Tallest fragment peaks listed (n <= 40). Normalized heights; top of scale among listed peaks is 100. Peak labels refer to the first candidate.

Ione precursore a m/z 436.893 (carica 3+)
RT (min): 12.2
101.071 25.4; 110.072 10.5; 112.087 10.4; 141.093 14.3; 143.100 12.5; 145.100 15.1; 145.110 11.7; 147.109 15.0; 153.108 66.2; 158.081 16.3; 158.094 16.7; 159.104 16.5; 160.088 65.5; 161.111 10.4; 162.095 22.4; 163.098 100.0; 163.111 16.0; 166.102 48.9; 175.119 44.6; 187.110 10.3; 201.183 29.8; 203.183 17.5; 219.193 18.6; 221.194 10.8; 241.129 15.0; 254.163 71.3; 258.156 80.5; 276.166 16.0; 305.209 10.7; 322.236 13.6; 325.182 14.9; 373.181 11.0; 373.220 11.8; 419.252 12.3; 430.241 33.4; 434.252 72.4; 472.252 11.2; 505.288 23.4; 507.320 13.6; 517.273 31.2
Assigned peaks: 258.156 (y2-H2O), 434.252 (b1), 175.119 (y1), 101.071 (immonium Q), 505.288 (b2), 158.094 (y1-NH3), 276.166 (y2), 472.252 (y4-H2O), 373.181 (y3-H2O), 112.087 (immonium R-NH3)
Call: (itraq8)-EAQADVDTR (95%)
PTMs: an iTRAQ 8-plex tag on the N-terminus; Elemental formula: C46[13C]7H89N16[15N]O21; Monoisotopic mass: 1307.6624 Da; Intensity explained: 29%; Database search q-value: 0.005; Source protein: Pyruvate-flavodoxin oxidoreductase (MAE_38140, B0JPR2)

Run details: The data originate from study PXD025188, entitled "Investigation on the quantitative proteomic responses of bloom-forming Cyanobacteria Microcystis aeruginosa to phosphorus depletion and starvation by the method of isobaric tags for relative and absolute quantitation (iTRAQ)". In terms of species, the sample is from Microcystis aeruginosa. Recorded for this sample: strain: FACHB-905; material: cells; medium: BG-11 with varied phosphorus; time: 7 days; mixed conditions: phosphorus 5.4 mg/L (2 replicates), 0.054 mg/L (3 replicates), 0 mg/L (3 replicates); fraction: SCX fraction 6. For digestion, trypsin was used. Setup: Q Exactive HF, HCD.